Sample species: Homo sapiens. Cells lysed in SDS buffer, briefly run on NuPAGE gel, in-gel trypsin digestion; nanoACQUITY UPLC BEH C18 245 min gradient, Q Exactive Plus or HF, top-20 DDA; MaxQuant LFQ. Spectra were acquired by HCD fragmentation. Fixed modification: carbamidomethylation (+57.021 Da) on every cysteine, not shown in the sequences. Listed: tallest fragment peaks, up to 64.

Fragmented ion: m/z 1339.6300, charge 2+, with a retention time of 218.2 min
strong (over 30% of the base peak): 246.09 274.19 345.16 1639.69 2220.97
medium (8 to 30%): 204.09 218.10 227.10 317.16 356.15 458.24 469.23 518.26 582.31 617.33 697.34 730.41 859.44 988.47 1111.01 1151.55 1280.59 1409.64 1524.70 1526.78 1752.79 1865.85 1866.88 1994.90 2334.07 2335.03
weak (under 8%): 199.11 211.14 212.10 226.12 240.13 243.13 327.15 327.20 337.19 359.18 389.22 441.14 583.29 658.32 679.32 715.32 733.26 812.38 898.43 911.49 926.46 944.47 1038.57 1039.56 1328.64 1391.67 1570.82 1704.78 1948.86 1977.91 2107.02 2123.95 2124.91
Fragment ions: {"274.19": "y2", "389.22": "y3", "518.26": "y4", "617.33": "y5", "730.41": "y6", "859.44": "y7", "1151.55": "y9", "1280.59": "y10", "1409.64": "y11", "1524.70": "y12", "1639.69": "y13", "1752.79": "y14", "1865.85": "y15", "1994.90": "y16", "2123.95": "y17", "2220.97": "y18", "1111.01": "y18++", "2334.07": "y19", "246.09": "b2", "345.16": "b3", "458.24": "b4", "926.46": "b8", "1039.56": "b9", "1948.86": "b16", "1977.91": "y16-NH3", "327.15": "b3-H2O", "218.10": "a2", "317.16": "a3", "199.11": "internal PE-CO", "211.14": "internal LP", "227.10": "internal PE", "243.13": "internal EL", "356.15": "internal PEE", "469.23": "internal LPEE", "697.34": "internal PEELLD"}
Plausible peptides:
* NMVLPEELLDDEEYEEIVEDVR	99%
Formula: C115H180N26O45S
Calculated monoisotopic mass: 2677.2317 Da
Bonds covered: 18 of 21
Source protein: Splicing factor U2AF 65 kDa subunit (U2AF2, P26368)
Position in protein: 382-403
Taxon: Homo sapiens